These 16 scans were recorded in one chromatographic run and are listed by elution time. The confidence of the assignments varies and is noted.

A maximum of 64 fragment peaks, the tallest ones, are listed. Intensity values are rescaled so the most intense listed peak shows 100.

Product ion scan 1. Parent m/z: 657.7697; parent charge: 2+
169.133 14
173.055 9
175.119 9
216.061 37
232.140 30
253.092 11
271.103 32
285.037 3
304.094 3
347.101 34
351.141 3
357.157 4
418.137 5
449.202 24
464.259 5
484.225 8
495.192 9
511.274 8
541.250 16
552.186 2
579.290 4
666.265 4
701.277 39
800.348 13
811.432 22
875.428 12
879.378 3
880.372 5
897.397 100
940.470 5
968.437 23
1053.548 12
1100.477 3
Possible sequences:
* [Carbamyl]-DGMAPVC[Carbamidomethyl]GHDGR (prob. 85%)
* anything else (prob. 15%)
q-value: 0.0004
Source protein: LOW QUALITY PROTEIN: complement factor I (cfi, A0ABM3EF61)
Protein positions: 147-158
Order taken from the database: D1-G2, H9-D10
Ion assignments: 173.055 -> int DG | 175.119 -> y1 | 216.061 -> b2 | 232.140 -> y2 | 253.092 -> int HD | 347.101 -> b3 | 351.141 -> y6++ | 357.157 -> int PVC[Carbamidomethyl] | 418.137 -> b4 | 449.202 -> y8++ | 484.225 -> y4 | 541.250 -> y5 | 666.265 -> int PVC[Carbamidomethyl]GHD | 701.277 -> y6 | 800.348 -> y7 | 880.372 -> y8-NH3 | 897.397 -> y8 | 968.437 -> y9

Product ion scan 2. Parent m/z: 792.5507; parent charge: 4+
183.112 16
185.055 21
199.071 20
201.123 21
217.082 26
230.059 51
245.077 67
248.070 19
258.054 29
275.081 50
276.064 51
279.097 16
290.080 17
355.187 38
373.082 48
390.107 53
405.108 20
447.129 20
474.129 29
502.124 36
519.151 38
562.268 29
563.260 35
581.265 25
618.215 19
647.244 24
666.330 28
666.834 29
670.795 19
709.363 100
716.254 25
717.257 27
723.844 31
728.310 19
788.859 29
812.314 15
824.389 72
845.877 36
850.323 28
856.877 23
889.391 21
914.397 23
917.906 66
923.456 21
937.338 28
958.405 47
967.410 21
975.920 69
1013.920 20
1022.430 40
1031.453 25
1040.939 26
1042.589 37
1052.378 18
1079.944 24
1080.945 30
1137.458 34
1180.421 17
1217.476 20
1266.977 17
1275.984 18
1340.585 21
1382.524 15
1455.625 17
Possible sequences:
* C[Carbamidomethyl]NDEVDC[Carbamidomethyl]DDESDEKDC[Carbamidomethyl]EQVDYRQDK isolated at M+1 (prob. 99%)
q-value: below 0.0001
Source protein: Complement component C8 alpha chain (c8a, A0A1S3LZ65)
Protein positions: 147-171
Order taken from the database: C1-N2, E10-S11, E13-K14, C16-Q18, Y21-K25
Ion assignments: 199.071 -> int ES-H2O | 217.082 -> int ES | 245.077 -> int DE | 248.070 -> int DC[Carbamidomethyl]-CO | 258.054 -> b2-NH3 | 275.081 -> b2 | 276.064 -> int DC[Carbamidomethyl] | 279.097 -> int DY | 290.080 -> int C[Carbamidomethyl]E | 355.187 -> y5++ | 373.082 -> b3-NH3 | 390.107 -> b3 | 405.108 -> int DC[Carbamidomethyl]E | 502.124 -> b4-NH3 | 519.151 -> b4 | 563.260 -> int DYRQ | 618.215 -> b5 | 670.795 -> y10++ | 709.363 -> y5 | 728.310 -> y11++ | 824.389 -> y6 | 850.323 -> y20+++ | 856.877 -> y13++ | 914.397 -> y14++ | 923.456 -> y7 | 1013.920 -> y16-NH3++ | 1022.430 -> y16++ | 1079.944 -> y17++ | 1137.458 -> y18++ | 1217.476 -> y19++ | 1340.585 -> y10 | 1455.625 -> y11

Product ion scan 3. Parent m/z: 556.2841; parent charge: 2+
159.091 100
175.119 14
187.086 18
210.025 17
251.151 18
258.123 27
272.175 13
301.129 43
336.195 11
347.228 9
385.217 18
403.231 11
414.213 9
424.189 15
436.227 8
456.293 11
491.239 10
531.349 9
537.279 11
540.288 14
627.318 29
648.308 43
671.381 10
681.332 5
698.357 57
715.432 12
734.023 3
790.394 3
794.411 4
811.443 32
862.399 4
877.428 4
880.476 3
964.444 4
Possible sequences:
* WNLKEHER (prob. 45%)
* anything else (prob. 55%)
Ion assignments: 159.091 -> imm(W) | 175.119 -> y1 | 301.129 -> b2 | 414.213 -> b3 | 424.189 -> y3-NH3 | 681.332 -> y5-NH3 | 698.357 -> y5 | 790.394 -> b6-H2O | 794.411 -> y6-NH3 | 811.443 -> y6

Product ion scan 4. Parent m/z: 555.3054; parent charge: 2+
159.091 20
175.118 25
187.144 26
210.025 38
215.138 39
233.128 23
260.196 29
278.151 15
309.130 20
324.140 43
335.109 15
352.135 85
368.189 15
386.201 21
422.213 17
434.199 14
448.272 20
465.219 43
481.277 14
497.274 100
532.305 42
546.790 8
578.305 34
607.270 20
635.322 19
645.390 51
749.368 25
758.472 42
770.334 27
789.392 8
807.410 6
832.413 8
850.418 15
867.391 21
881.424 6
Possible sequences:
* [Carbamyl]-GNHLIGNTIK (prob. 85%)
* anything else (prob. 15%)
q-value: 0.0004
Source protein: EGF-like domain-containing protein (LOC106606371, A0A1S3S0Q1)
Protein positions: 352-361
Order taken from the database: G1-N2, I9-K10
Ion assignments: 187.144 -> int TI-CO | 215.138 -> int TI | 260.196 -> y2 | 324.140 -> a3 | 335.109 -> b3-NH3 | 352.135 -> b3 | 386.201 -> int IGNT | 448.272 -> y8++ | 465.219 -> b4 | 532.305 -> y5 | 546.790 -> parent-NH3++ | 578.305 -> b5 | 635.322 -> b6 | 645.390 -> y6 | 749.368 -> b7 | 758.472 -> y7 | 832.413 -> b8-H2O | 850.418 -> b8

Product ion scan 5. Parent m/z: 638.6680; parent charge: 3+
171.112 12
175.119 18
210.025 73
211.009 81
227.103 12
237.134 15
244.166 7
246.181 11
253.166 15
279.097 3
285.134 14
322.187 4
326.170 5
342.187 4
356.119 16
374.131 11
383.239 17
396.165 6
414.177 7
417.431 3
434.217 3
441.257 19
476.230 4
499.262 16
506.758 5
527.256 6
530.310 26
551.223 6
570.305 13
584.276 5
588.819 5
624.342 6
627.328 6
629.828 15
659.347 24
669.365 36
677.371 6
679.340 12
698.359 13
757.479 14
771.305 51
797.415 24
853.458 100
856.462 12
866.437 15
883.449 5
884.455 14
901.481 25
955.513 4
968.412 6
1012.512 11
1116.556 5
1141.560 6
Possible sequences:
* VANRIDQSQEIEFHVK isolated at M+1 (prob. 99%)
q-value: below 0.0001
Source protein: Inter-alpha-trypsin inhibitor heavy chain H3 isoform X1 (LOC106565161, A0A1S3L906)
Protein positions: 54-69
Order taken from the database: V1-A2, N3-R4, I5-D6, V15-K16
Ion assignments: 171.112 -> b2 | 246.181 -> y2 | 342.187 -> int ANR | 383.239 -> y3 | 396.165 -> int EFH-H2O | 414.177 -> int EFH | 434.217 -> b8-NH3++ | 441.257 -> b4 | 499.262 -> int NRID | 506.758 -> b9++ | 527.256 -> int IEFH | 530.310 -> y4 | 659.347 -> y5 | 669.365 -> b6 | 797.415 -> b7 | 856.462 -> a8 | 866.437 -> b8-H2O | 884.455 -> b8 | 901.481 -> y7 | 1012.512 -> b9 | 1116.556 -> y9 | 1141.560 -> b10

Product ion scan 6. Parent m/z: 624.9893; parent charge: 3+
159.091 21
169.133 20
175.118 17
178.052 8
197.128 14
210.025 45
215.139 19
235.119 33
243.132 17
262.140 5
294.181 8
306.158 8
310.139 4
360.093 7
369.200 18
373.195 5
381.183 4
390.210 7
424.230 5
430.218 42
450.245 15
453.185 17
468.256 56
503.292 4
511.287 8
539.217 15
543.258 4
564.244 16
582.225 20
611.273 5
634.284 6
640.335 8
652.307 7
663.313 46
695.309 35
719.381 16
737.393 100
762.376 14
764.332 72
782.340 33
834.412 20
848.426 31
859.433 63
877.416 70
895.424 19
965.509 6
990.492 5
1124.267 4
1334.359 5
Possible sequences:
* [Carbamyl]-SGQHELSLIQPTAPHSK (prob. 80%)
* anything else (prob. 20%)
Ion assignments: 215.139 -> int EL-CO | 235.119 -> int PH | 243.132 -> int EL | 306.158 -> int APH | 369.200 -> y7++ | 450.245 -> y4-H2O | 453.185 -> b4 | 468.256 -> y4 | 582.225 -> b5 | 640.335 -> y6 | 695.309 -> b6 | 719.381 -> y7-H2O | 737.393 -> y7 | 764.332 -> b7-H2O | 782.340 -> b7 | 848.426 -> y8-NH3 | 877.416 -> b8-H2O | 895.424 -> b8 | 990.492 -> b9-H2O

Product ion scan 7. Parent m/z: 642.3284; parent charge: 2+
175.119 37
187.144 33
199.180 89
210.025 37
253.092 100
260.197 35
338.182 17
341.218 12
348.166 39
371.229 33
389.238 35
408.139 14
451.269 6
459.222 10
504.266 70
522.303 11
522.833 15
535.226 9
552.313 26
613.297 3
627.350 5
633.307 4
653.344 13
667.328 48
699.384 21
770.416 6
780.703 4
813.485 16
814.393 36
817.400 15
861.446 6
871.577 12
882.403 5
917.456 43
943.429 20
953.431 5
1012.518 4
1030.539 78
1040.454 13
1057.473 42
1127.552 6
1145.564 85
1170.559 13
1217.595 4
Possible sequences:
* ILNEFYN[Deamidated]ELK (prob. 99%)
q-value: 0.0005
Source protein: Uncharacterized protein si:ch1073-126c3.2 (si:ch1073-126c3.2, A0A1S3SDM0)
Protein positions: 197-206
Order taken from the database: L9-K10
Ion assignments: 199.180 -> a2 | 260.197 -> y2 | 341.218 -> b3 | 371.229 -> y3-H2O | 389.238 -> y3 | 408.139 -> int YN[Deamidated]E | 504.266 -> y4 | 667.328 -> y5 | 814.393 -> y6 | 943.429 -> y7 | 1040.454 -> y8-NH3 | 1057.473 -> y8 | 1170.559 -> y9

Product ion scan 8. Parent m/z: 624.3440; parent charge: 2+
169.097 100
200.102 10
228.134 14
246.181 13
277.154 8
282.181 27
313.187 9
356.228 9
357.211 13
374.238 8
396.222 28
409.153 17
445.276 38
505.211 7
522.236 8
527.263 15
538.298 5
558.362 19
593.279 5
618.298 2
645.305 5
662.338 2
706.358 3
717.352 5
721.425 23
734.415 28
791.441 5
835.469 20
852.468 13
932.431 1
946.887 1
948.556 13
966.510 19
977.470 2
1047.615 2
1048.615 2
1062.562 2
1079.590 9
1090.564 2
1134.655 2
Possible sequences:
* [Delta:H(2)C(2)]-AALNMYIAQVK (prob. 90%)
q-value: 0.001
Order taken from the database: A1-A2, V10-K11
Ion assignments: 169.097 -> b2 | 200.102 -> int AQ | 228.134 -> int LN | 246.181 -> y2 | 277.154 -> int YI | 282.181 -> b3 | 313.187 -> int IAQ | 356.228 -> y3-H2O | 357.211 -> y3-NH3 | 374.238 -> y3 | 396.222 -> b4 | 409.153 -> int NMY | 445.276 -> y4 | 522.236 -> int LNMY | 527.263 -> b5 | 558.362 -> y5 | 721.425 -> y6 | 852.468 -> y7 | 966.510 -> y8 | 1062.562 -> y9-NH3 | 1079.590 -> y9

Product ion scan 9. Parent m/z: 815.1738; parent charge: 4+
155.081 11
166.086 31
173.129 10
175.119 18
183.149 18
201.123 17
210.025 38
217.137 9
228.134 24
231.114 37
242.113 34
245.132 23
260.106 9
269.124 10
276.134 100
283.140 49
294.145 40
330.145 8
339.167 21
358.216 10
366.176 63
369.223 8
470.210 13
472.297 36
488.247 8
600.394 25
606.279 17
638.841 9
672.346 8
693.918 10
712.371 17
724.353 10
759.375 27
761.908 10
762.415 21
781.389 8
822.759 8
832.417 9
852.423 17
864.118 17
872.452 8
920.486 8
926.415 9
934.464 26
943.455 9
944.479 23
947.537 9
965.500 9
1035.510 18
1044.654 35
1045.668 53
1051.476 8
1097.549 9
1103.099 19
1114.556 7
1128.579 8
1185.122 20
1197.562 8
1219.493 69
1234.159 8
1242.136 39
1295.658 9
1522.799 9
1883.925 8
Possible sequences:
* KVMIKPYSPMTFVQTDKPIYNPGQTVQF (prob. 90%)
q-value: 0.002
Source protein: Alpha-2-macroglobulin isoform X1 (LOC106612536, A0ABM3FAW8)
Protein positions: 117-144
Order taken from the database: K1-I4, P6-S8, P9-T11, Q14-I19, Y20-V26
Ion assignments: 166.086 -> y1 | 228.134 -> b4-NH3++ | 269.124 -> int NPG | 276.134 -> y2-H2O | 283.140 -> int PGQ | 294.145 -> y2 | 330.145 -> int PMT | 472.297 -> b4 | 488.247 -> int PIYN | 600.394 -> b5 | 638.841 -> b11++ | 712.371 -> b12++ | 759.375 -> y7-NH3 | 761.908 -> b13++ | 947.537 -> b8 | 1035.510 -> y9-H2O | 1103.099 -> b19++ | 1522.799 -> b13

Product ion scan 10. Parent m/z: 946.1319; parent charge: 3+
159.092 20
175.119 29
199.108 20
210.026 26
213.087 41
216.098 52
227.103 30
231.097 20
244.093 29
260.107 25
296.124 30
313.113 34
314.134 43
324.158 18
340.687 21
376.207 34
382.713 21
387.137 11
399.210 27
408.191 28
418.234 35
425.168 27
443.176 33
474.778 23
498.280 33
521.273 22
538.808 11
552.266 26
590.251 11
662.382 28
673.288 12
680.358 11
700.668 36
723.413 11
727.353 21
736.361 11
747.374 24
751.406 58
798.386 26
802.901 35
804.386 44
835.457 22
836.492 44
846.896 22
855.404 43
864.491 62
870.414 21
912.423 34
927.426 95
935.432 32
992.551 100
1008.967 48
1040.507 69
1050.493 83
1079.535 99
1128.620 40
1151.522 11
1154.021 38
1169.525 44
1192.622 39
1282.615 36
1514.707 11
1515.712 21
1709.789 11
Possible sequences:
* DRTTVYTLELQTMLEQNANDVSHR isolated at M+2 (prob. 98%)
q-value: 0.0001
Source protein: Apolipoprotein Ea (apoea, A0A1S3M355)
Protein positions: 118-141
Order taken from the database: D1-Y6, T7-E9, T12-M13, E15-Q16, N19-D20, S22-H23
Ion assignments: 175.119 -> y1 | 399.210 -> y3 | 498.280 -> y4 | 727.353 -> y6 | 736.361 -> b6 | 798.386 -> y7 | 912.423 -> y8 | 1079.535 -> b9 | 1151.522 -> y10-H2O | 1169.525 -> y10 | 1192.622 -> b10 | 1282.615 -> y11 | 1514.707 -> y13 | 1515.712 -> y13 isotope

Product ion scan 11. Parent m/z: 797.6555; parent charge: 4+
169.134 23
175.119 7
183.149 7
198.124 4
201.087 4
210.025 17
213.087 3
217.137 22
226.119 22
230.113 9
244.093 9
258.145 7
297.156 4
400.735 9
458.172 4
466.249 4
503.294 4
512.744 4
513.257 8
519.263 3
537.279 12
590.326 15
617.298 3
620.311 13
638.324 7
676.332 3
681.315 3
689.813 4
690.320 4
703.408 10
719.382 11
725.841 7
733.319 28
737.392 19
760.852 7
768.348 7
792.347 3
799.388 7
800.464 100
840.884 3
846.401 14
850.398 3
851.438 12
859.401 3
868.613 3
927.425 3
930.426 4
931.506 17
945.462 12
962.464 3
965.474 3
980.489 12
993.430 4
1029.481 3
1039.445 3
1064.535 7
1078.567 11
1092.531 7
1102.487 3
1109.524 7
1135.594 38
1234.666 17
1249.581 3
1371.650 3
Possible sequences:
* HQGTITVNEEGTEAAALTQVGFMPLSSQIR isolated at M+2 (prob. 98%)
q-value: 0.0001
Order taken from the database: H1-I5, G11-Q19, S27-I29
Ion assignments: 175.119 -> y1 | 201.087 -> int EA | 230.113 -> int TQ | 244.093 -> int NE | 400.735 -> y7++ | 503.294 -> y4 | 519.263 -> b5-H2O | 537.279 -> b5 | 590.326 -> y5 | 620.311 -> b6-H2O | 638.324 -> b6 | 689.813 -> b13-H2O++ | 690.320 -> b13-H2O++ isotope | 703.408 -> y6 | 719.382 -> b7-H2O | 737.392 -> b7 | 760.852 -> b15-H2O++ | 800.464 -> y7 | 851.438 -> b8 | 931.506 -> y8 | 962.464 -> b9-H2O | 980.489 -> b9 | 1078.567 -> y9 | 1109.524 -> b10 | 1135.594 -> y10 | 1234.666 -> y11 | 1249.581 -> b12-H2O

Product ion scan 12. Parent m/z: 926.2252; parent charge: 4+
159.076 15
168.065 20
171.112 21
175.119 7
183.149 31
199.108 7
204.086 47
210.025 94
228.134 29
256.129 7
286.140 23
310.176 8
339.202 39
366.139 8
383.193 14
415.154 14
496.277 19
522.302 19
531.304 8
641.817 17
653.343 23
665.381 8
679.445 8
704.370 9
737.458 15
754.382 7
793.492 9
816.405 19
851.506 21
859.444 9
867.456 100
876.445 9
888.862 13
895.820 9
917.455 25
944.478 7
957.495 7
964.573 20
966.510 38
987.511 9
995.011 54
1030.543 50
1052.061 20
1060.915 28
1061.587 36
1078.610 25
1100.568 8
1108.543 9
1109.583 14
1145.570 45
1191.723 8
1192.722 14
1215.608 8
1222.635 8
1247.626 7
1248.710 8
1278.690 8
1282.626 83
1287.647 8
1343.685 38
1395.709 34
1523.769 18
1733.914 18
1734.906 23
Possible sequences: no peptide assigned

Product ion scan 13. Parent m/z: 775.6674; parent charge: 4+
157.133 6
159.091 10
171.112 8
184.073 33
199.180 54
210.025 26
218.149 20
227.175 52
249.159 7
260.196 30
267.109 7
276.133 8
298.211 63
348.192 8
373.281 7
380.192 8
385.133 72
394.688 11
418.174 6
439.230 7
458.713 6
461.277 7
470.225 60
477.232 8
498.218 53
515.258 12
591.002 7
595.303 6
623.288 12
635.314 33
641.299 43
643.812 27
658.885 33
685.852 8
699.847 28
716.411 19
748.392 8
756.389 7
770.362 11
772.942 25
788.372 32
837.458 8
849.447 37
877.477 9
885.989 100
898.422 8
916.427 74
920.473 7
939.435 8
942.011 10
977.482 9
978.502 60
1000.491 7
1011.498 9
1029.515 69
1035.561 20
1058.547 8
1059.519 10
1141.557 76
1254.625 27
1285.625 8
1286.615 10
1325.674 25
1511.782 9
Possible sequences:
* EHLNFFQLLGQPEIN[Deamidated]GREFNINLLLK isolated at M+2 (prob. 90%)
Source protein: Retinoic acid receptor responder protein 2 (LOC123741599, A0ABM3EH65)
Protein positions: 57-82
Order taken from the database: E1-H2, N4-F5, L9-Q11, G16-L23, L25-K26
Ion assignments: 260.196 -> y2 | 267.109 -> b2 | 373.281 -> y3 | 380.192 -> b3 | 394.688 -> b6++ | 458.713 -> b7++ | 515.258 -> b8++ | 591.002 -> y15+++ | 623.288 -> b5-H2O | 641.299 -> b5 | 658.885 -> y11++ | 716.411 -> y12++ | 770.362 -> b6-H2O | 772.942 -> y13++ | 788.372 -> b6 | 837.458 -> y14++ | 877.477 -> y15-NH3++ | 885.989 -> y15++ | 898.422 -> b7-H2O | 916.427 -> b7 | 1011.498 -> b8-H2O | 1029.515 -> b8

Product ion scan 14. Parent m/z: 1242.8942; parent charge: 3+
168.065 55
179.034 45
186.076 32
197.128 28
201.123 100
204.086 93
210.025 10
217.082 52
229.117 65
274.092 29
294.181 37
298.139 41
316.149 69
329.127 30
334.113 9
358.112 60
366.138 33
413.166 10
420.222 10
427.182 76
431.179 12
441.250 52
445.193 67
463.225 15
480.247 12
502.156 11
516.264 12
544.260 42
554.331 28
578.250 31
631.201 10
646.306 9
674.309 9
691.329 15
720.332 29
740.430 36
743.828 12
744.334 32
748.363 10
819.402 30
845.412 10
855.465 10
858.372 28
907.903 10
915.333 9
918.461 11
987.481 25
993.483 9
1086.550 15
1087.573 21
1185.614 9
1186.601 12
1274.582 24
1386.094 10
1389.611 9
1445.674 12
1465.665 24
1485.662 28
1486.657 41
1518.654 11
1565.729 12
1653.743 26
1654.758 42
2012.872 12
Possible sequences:
* DISEVFPGIPDHLDAAVVC[Carbamidomethyl]PAPDC[Carbamidomethyl]EEDSVIFFK, carrying a calcium ion in place of two protons (+37.947 Da) at an undetermined site (prob. 40%)
* anything else (prob. 60%)
Ion assignments: 201.123 -> a2 | 217.082 -> int SE | 229.117 -> b2 | 294.181 -> y2 | 298.139 -> b3-H2O | 316.149 -> b3 | 329.127 -> int C[Carbamidomethyl]PA | 427.182 -> b4-H2O | 431.179 -> int EDSV | 441.250 -> y3 | 445.193 -> b4 | 502.156 -> int PDC[Carbamidomethyl]E | 516.264 -> a5 | 544.260 -> b5 | 554.331 -> y4 | 631.201 -> int PDC[Carbamidomethyl]EE | 691.329 -> b6 | 740.430 -> y6 | 845.412 -> b8 | 855.465 -> y7 | 858.372 -> b16++ | 907.903 -> b17++ | 1485.662 -> y12 | 1486.657 -> y12 isotope | 1518.654 -> y27++ | 1653.743 -> y14 | 1654.758 -> y14 isotope

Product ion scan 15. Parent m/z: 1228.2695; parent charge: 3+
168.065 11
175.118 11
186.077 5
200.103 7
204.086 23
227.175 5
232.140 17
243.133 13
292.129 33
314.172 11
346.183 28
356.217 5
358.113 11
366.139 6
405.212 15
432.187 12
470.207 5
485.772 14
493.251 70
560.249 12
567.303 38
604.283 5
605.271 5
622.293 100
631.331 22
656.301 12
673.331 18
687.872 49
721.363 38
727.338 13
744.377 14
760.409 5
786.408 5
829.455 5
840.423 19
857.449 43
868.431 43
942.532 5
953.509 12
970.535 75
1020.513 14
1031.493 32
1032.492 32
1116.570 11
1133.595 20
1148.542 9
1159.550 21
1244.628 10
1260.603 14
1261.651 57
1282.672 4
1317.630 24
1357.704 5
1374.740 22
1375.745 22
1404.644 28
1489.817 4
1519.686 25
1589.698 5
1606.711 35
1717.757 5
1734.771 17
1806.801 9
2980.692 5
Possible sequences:
* LPYGNQLALYQILEASTAQSDSGTQYFVEFNGR isolated at M+2 (prob. 99%)
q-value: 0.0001
Source protein: Kininogen-1 (LOC106613935, A0A1S3T6N2)
Protein positions: 54-86
Order taken from the database: L1-Q6, L13-A18
Ion assignments: 175.118 -> y1 | 200.103 -> int AQ | 227.175 -> int IL | 232.140 -> y2 | 243.133 -> int LE | 292.129 -> int YQ | 314.172 -> int LEA | 346.183 -> y3 | 356.217 -> int ILE | 405.212 -> int LYQ | 432.187 -> int PYGN | 493.251 -> y4 | 560.249 -> int PYGNQ | 604.283 -> y5-H2O | 605.271 -> y5-NH3 | 622.293 -> y5 | 656.301 -> b6-NH3 | 673.331 -> b6 | 721.363 -> y6 | 786.408 -> b7 | 829.455 -> a8 | 840.423 -> b8-NH3 | 857.449 -> b8 | 868.431 -> y7 | 953.509 -> b9-NH3 | 970.535 -> b9 | 1031.493 -> y8 | 1032.492 -> y8 isotope | 1116.570 -> b10-NH3 | 1133.595 -> b10 | 1159.550 -> y9 | 1244.628 -> b11-NH3 | 1260.603 -> y10 | 1261.651 -> b11 | 1317.630 -> y11 | 1357.704 -> b12-NH3 | 1374.740 -> b12 | 1375.745 -> b12 isotope | 1404.644 -> y12 | 1519.686 -> y13 | 1589.698 -> y14-NH3 | 1606.711 -> y14 | 1717.757 -> y15-NH3 | 1734.771 -> y15

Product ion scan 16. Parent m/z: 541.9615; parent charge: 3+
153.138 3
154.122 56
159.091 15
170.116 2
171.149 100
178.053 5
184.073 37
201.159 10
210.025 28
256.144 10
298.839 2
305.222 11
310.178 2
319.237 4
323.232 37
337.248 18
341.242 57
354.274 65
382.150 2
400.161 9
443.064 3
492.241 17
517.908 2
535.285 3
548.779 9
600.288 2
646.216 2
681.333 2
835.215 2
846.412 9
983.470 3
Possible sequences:
* DFHISVFHLLPWL (prob. 85%)
* anything else (prob. 15%)
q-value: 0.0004
Source protein: C3/C5 convertase (si:ch1073-280e3.1, A0A1S3NRD5)
Protein positions: 781-793
Order taken from the database: D1-H3, I4-F7, L10-L13
Ion assignments: 159.091 -> imm(W) | 382.150 -> b3-H2O | 400.161 -> b3 | 492.241 -> b8++ | 548.779 -> b9++ | 681.333 -> b6-H2O | 846.412 -> b7 | 983.470 -> b8

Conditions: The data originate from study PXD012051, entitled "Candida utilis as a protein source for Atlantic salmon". The biological material was derived from Salmo salar. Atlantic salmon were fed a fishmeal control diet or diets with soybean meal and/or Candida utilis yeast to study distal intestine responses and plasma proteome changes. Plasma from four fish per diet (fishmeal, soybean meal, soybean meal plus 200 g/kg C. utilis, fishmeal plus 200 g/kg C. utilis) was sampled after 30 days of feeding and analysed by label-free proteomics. The sample: material: blood plasma. The protease used was trypsin. The mass spectrometer used for acquisition was Q Exactive.